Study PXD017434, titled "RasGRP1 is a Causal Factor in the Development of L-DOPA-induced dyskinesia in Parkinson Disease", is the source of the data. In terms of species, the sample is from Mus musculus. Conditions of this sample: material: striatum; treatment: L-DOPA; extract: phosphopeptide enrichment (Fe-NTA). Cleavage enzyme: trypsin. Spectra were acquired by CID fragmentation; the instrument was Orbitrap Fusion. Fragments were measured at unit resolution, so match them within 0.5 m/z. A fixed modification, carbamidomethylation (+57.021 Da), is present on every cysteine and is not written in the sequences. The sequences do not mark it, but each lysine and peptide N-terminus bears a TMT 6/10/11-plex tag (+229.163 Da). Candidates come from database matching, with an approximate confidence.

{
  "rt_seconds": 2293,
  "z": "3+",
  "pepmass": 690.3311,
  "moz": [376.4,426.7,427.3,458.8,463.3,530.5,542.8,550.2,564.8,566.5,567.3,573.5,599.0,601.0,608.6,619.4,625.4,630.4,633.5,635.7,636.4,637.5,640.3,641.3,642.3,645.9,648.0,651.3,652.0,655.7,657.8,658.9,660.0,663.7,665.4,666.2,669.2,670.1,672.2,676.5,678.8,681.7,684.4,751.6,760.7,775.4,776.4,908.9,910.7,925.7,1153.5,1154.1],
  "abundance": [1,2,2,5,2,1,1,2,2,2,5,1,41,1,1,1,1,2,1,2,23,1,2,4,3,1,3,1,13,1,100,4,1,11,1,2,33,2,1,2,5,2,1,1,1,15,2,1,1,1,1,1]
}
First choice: AGALM[Oxidation]ARPNS[Phospho]PQSSGSGR
Conf.: 0.99
Other contenders: none close
Modifications: oxidation on M5 and phosphorylation on S10
Formula: C77[13C]4H139N27[15N]O31PS
Calculated mass: 2067.9724 Da
Precursor mass error: -0.4 ppm
Bonds covered: 2 of 17
Protein: Ankyrin repeat domain-containing protein 63 (Ankrd63, A2ARS0)
Location: 284-301
Neutral mass: 2067.971 Da
Stretches of unproven order: A1-R7, P8-S10, P11-R18
Fragment annotation: y8 at 775.4, b7^2+ at 458.8, b10-H3PO4^2+ at 599.0, precursor-H3PO4^3+ at 657.8, y8 M+1 at 776.4